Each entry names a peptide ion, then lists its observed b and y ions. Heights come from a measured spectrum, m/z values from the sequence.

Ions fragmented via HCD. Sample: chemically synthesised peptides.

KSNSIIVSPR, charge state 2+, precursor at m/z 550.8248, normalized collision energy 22
175.119 / 3% y(1),
216.134 / 11% b(2),
272.172 / 5% y(2),
330.177 / 4% b(3),
359.204 / 21% y(3),
458.272 / 23% y(4),
530.293 / 28% b(5),
571.356 / 61% y(5),
643.377 / 10% b(6),
684.440 / 16% y(6),
742.446 / 19% b(7),
771.472 / 13% y(7),
829.478 / 7% b(8),
885.515 / 27% y(8),
972.547 / 100% y(9)

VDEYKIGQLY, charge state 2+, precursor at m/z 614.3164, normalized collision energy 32
182.081 / 90% y(1),
215.103 / 100% b(2),
295.165 / 41% y(2),
344.145 / 41% b(3),
423.224 / 3% y(3),
507.209 / 11% b(4),
593.329 / 10% y(5),
635.304 / 8% b(5),
721.424 / 43% y(6),
748.388 / 22% b(6),
805.409 / 8% b(7),
884.488 / 47% y(7),
933.468 / 46% b(8),
1013.530 / 37% y(8),
1046.552 / 13% b(9),
1128.557 / 39% y(9)

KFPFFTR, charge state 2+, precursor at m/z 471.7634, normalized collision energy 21
276.171 / 28% b(2),
334.182 / 18% y(5)++,
407.716 / 12% y(6)++,
423.235 / 1% y(3),
570.303 / 3% y(4),
667.360 / 100% b(5),
814.425 / 24% y(6)

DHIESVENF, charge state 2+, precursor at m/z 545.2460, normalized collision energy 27
166.086 / 100% y(1),
253.093 / 15% b(2),
280.129 / 32% y(2),
366.177 / 24% b(3),
405.685 / 3% b(7)++,
409.172 / 3% y(3),
462.707 / 2% b(8)++,
495.220 / 32% b(4),
582.252 / 41% b(5),
681.320 / 37% b(6),
810.363 / 67% b(7),
924.406 / 30% b(8)

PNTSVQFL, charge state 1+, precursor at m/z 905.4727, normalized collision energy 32
132.102 / 11% y(1),
212.103 / 73% b(2),
279.170 / 5% y(2),
313.151 / 100% b(3),
400.183 / 59% b(4),
407.229 / 8% y(3),
499.251 / 27% b(5),
627.310 / 29% b(6),
774.378 / 11% b(7)

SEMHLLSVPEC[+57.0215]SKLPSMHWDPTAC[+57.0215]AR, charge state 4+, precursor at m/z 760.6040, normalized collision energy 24
485.181 / 29% b(4),
557.248 / 14% y(9)++,
598.265 / 43% b(5),
675.324 / 100% y(6),
688.662 / 29% b(18)+++,
711.349 / 29% b(6),
714.811 / 29% y(12)++,
714.989 / 86% y(18)+++,
771.353 / 14% y(13)++,
777.022 / 14% y(20)+++,
789.031 / 71% b(20)+++,
790.351 / 57% y(7),
814.717 / 43% y(21)+++,
852.412 / 29% y(22)+++,
897.450 / 29% b(8),
898.440 / 29% b(16)++,
963.960 / 14% b(17)++,
976.431 / 29% y(8),
1071.979 / 14% y(18)++

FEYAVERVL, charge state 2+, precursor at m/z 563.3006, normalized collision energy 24
132.102 / 3% y(1),
231.170 / 3% y(2),
277.118 / 100% b(2),
387.271 / 7% y(3),
425.245 / 25% y(7)++,
440.182 / 24% b(3),
448.219 / 13% b(7)++,
489.766 / 2% y(8)++,
497.753 / 11% b(8)++,
511.219 / 15% b(4),
516.314 / 31% y(4),
610.287 / 6% b(5),
615.382 / 37% y(5),
686.420 / 39% y(6),
849.483 / 78% y(7),
895.431 / 4% b(7),
978.525 / 5% y(8),
994.499 / 3% b(8)

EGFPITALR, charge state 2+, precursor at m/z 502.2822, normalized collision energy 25
175.119 / 3% y(1),
187.071 / 15% b(2),
288.203 / 3% y(2),
334.140 / 9% b(3),
335.716 / 100% y(6)++,
359.240 / 8% y(3),
409.250 / 12% y(7)++,
460.288 / 34% y(4),
573.372 / 11% y(5),
670.425 / 74% y(6)

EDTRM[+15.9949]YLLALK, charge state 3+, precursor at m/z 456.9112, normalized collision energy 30
147.113 / 38% y(1),
222.663 / 4% y(4)++,
245.077 / 1% b(2),
260.197 / 42% y(2),
331.234 / 43% y(3),
444.318 / 100% y(4),
512.305 / 6% y(8)++,
557.402 / 22% y(5),
562.828 / 13% y(9)++,
620.342 / 8% y(10)++,
649.261 / 2% b(5),
720.465 / 7% y(6),
812.324 / 6% b(6),
925.408 / 2% b(7)

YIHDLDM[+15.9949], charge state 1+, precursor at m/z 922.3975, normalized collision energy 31
281.080 / 15% y(2),
394.164 / 12% y(3),
414.214 / 84% b(3),
509.191 / 7% y(4),
529.241 / 100% b(4),
642.325 / 32% b(5),
646.250 / 82% y(5),
757.352 / 43% b(6)

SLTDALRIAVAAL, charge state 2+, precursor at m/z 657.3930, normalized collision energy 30
132.102 / 58% y(1),
201.123 / 6% b(2),
203.139 / 94% y(2),
274.176 / 24% y(3),
373.245 / 6% y(4),
379.214 / 5% b(7)++,
435.756 / 19% b(8)++,
471.274 / 58% b(9)++,
488.235 / 5% b(5),
520.809 / 50% b(10)++,
556.327 / 28% b(11)++,
713.467 / 10% y(7),
757.420 / 18% b(7),
826.551 / 19% y(8),
870.504 / 24% b(8),
941.541 / 100% b(9),
1012.615 / 22% y(10),
1040.610 / 95% b(10),
1111.647 / 98% b(11),
1182.684 / 37% b(12)